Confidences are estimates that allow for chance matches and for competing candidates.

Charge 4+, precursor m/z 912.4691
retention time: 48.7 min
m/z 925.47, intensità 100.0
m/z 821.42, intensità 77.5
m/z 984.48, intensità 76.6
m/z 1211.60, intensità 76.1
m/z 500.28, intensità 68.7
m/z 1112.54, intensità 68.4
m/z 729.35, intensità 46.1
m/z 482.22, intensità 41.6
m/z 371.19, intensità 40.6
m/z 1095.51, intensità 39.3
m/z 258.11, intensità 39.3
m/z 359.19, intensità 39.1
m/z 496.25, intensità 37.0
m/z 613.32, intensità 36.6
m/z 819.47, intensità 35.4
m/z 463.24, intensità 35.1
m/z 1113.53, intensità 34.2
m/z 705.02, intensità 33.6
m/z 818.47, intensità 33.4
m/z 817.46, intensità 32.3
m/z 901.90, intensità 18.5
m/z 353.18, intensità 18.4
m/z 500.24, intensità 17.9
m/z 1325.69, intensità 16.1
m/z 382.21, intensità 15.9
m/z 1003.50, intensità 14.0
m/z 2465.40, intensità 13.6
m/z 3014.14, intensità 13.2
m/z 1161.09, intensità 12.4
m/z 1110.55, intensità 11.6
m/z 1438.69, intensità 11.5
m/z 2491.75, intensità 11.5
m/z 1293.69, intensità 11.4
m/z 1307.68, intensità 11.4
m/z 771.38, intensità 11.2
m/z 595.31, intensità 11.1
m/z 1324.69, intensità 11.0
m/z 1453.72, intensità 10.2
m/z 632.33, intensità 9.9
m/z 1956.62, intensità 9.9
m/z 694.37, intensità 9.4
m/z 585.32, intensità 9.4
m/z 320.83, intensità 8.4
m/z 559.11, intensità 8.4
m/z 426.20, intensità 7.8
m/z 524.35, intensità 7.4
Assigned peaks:
- y3 +PDK, 359.19
- y4 +H, 496.25
- y7 +PVE, 821.42
- y8 +Y, 984.48
- y9 +Q, 1112.54
- y10 +V, 1211.60
- y11 +L, 1324.69
- y12 +E, 1453.72
- y9-NH3, 1095.51
- internal ELQ-H2O, 353.18
- internal ELQ, 371.19
- internal ELQE, 500.24
- y11 iso1, 1325.69
Leading candidate: PQVTWEDIGGLEDVKRELQELVQYPVEHPDK
Probability: 90%
Chemical formula: C163H252N42O53
Theoretical neutral mass: 3645.8315 Da
Mass error: +4.3 ppm
Protein match: Transitional endoplasmic reticulum ATPase (VCP, P55072)
Residues: 472-502
Taxon: Homo sapiens

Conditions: Material from Homo sapiens was analysed. Fragmentation = HCD.